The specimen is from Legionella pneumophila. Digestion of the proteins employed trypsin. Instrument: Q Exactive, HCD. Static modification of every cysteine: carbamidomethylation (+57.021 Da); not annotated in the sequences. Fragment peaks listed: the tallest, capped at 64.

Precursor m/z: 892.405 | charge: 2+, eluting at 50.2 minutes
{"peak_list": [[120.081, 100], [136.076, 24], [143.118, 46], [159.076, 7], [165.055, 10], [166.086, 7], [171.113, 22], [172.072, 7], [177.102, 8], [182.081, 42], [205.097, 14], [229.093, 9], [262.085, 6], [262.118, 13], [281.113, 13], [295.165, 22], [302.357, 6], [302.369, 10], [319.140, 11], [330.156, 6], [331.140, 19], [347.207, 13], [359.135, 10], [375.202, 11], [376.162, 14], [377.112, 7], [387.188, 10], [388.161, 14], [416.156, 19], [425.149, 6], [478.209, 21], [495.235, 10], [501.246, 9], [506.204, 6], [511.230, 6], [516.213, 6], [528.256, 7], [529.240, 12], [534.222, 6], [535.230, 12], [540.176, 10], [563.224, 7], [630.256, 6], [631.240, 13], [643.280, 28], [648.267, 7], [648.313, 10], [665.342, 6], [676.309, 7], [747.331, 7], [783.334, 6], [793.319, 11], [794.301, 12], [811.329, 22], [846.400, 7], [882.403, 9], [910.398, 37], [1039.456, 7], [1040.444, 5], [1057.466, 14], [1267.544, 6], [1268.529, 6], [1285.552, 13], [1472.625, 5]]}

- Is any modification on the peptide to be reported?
  Yes. To report: oxidation on M5.

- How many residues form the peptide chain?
  Peptide length = 16 residues.

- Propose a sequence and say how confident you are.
  TGLDM[Oxidation]NYVFGNGFGIY
Assignment confidence: high, 99%

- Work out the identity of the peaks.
  120.081 imm. F, 136.076 imm. Y, 143.118 int GL-CO, 159.076 b2, 171.113 int GL, 172.072 int GN, 177.102 int FG-CO, 182.081 y1, 205.097 int FG, 229.093 int GNG, 262.085 int M[Oxidation]N, 262.118 int GFG, 295.165 y2, 319.140 int FGN, 375.202 int GFGI, 376.162 int FGNG, 377.112 int DM[Oxidation]N, 387.188 b4, 425.149 int M[Oxidation]NY, 516.213 b5-H2O, 534.222 b5, 540.176 int DM[Oxidation]NY, 630.256 b6-H2O, 631.240 b6-NH3, 648.267 b6, 747.331 b7-CH4SO, 783.334 a7, 793.319 b7-H2O, 794.301 b7-NH3, 811.329 b7, 846.400 b8-CH4SO, 882.403 a8, 910.398 b8, 1039.456 b9-H2O, 1040.444 b9-NH3, 1057.466 b9, 1267.544 b12-H2O, 1268.529 b12-NH3, 1285.552 b12, 1472.625 b14-NH3

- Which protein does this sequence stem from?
  Uncharacterized protein (C3928_10060, A0A2S6EXR1), residues 182 to 197 (not unique: other genes encoding it, 7).

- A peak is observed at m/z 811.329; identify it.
  m/z 811.329 = b7; the first 7 residues (TGLDMNY), charge 1+.